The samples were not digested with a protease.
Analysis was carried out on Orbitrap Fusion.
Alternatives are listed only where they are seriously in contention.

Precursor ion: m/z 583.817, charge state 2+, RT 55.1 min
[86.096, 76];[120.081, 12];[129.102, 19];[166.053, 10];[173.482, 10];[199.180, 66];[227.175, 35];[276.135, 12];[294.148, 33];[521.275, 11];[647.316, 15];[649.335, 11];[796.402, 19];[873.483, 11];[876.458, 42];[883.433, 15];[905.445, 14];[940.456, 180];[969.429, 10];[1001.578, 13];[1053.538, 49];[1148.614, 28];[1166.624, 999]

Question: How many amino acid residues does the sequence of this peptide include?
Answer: It contains 10 residues.

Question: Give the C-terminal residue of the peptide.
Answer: M, that is, methionine.

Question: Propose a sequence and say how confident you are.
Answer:
- ILGSFQNIKM[Oxidation] (prob. 0.99)

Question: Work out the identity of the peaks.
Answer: 86.096 is Imm-L/I, 120.081 is Imm-F, 166.053 is y1, 199.180 is a2, 227.175 is b2, 294.148 is y2, 521.275 is y4, 649.335 is y5, 796.402 is y6, 873.483 is b8, 876.458 is y8-CH4SO, 883.433 is y7, 940.456 is y8, 1001.578 is b9, 1053.538 is y9, 1166.624 is precursor

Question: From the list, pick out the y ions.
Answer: y1, y2, y4, y5, y6, y7, y8 and y9.

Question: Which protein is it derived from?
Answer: RNA-binding protein PNO1 (PNO1, Q9NRX1), residues 211 to 220.